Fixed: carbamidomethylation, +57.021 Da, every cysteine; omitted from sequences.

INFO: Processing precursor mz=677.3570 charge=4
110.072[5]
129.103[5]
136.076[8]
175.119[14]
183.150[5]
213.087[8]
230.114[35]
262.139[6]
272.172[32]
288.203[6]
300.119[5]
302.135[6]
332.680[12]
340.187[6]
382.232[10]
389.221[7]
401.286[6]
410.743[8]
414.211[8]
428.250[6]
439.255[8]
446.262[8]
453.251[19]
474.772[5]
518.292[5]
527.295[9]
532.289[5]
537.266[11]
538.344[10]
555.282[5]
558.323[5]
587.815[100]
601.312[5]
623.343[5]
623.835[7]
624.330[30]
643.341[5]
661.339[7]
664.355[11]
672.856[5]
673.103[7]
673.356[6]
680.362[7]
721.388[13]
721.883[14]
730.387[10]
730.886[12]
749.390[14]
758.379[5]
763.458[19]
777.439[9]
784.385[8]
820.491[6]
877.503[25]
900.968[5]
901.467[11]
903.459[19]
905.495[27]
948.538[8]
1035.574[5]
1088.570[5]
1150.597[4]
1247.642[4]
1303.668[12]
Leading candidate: RGAELHLQPLEGGTPN[Deamidated]SAGGPGAHILR
Confidence: 0.99
Modifications: deamidation on N16 | Formula: C116H188N38O37 | Precursor mass error: -0.3 ppm | Intensity explained: 54% | From protein: A disintegrin and metalloproteinase with thrombospondin motifs 4 (ADAMTS4, O75173) | Protein positions: 156-182 | Species: Homo sapiens | Precursor neutral mass: 2705.399 Da | Stretches of unproven order: R1-E4, P9-L10, E11-T14, P21-A23
Labelled peaks: y1 (175.119), y2 (288.203), y3 (401.286), y4 (538.344), y7 (763.458), y7^2+ (382.232), y8^2+ (410.743), y9 (877.503), y9^2+ (439.255), y10 (948.538), y10^2+ (474.772), y11 (1035.574), y11^2+ (518.292), y12 (1150.597), y13 (1247.642), y13^2+ (624.330), y19^2+ (901.467), y19^3+ (601.312), b4 (414.211), b5 (527.295), b6 (664.355), b6^2+ (332.680), b7 (777.439), b7^2+ (389.221), b8 (905.495), b8^2+ (453.251), b10^2+ (558.323), b14^2+ (730.387), b14-H2O^2+ (721.388), b14-NH3^2+ (721.883), precursor-H2O^4+ (672.856), precursor-NH3^4+ (673.103), PN[Deamidated] internal (213.087), PN[Deamidated]S internal (300.119), PLE internal (340.187), PLEGGT internal (555.282), Imm-H (110.072), precursor-NH3^4+ iso1 (673.356), b14^2+ iso1 (730.886)

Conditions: The material is from Homo sapiens. Fragmentation used: HCD.